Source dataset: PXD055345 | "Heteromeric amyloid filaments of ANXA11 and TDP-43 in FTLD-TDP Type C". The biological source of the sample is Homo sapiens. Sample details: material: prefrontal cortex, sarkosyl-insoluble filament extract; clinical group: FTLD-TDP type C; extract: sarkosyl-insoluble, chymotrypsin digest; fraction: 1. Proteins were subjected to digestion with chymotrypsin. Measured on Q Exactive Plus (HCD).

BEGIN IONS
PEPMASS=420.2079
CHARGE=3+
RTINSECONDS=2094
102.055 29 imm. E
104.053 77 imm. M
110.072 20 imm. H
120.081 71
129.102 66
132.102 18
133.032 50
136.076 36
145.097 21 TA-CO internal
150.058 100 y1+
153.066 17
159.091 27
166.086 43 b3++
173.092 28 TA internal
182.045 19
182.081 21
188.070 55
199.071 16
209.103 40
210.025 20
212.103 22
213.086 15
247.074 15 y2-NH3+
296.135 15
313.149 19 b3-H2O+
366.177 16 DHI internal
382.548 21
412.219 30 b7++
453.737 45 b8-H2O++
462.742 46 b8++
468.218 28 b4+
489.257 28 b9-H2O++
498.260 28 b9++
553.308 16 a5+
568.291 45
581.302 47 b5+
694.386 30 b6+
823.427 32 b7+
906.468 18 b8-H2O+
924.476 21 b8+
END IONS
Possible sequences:
- SKDHIIETANM (confident, 99%)
Modified residues: none
Molecular formula: C52H87N15O19S
Monoisotopic mass: 1257.6023 Da
Precursor error: -0.4 ppm
Explained intensity: 56%
Cleavages seen: 8 of 10
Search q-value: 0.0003
From protein: NADH-ubiquinone oxidoreductase chain 5 (MT-ND5, P03915)
Protein positions: 391-401
Neutral mass: 1257.602 Da